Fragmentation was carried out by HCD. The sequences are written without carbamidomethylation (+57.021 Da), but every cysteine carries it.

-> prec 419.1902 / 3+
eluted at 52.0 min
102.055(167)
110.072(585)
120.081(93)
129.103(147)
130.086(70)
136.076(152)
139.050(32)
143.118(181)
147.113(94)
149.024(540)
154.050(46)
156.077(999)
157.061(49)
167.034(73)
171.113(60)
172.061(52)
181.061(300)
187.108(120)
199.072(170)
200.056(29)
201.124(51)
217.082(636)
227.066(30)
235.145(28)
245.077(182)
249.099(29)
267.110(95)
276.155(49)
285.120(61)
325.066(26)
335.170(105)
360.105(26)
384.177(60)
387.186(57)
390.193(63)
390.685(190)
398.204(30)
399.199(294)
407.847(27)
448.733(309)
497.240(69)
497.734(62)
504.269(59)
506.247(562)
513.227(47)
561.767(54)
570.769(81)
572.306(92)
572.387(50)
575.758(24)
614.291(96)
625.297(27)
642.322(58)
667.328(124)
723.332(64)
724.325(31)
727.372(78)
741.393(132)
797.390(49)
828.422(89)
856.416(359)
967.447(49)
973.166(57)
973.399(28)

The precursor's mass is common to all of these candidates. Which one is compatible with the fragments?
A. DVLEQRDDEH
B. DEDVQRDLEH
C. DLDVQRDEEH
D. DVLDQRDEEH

The answer is B. b and y ion matches: 5 for A, 12 for B, 4 for C and 4 for D.

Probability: 0.99
Identified fragments:
y1 156.077
a2 217.082
H immonium 110.072
y8++ 506.247
y7++ 448.733
y6++ 399.199
y6-NH3++ 390.685
b2 245.077
E immonium 102.055
y5++ 335.170
y2-H2O 267.110
y9++ 570.769
y8-H2O++ 497.240
y6-H2O++ 390.193
y8-NH3++ 497.734
y2 285.120
y9-H2O++ 561.767
y6 797.390
y4 513.227
y3 398.204
b2-H2O 227.066
b3 360.105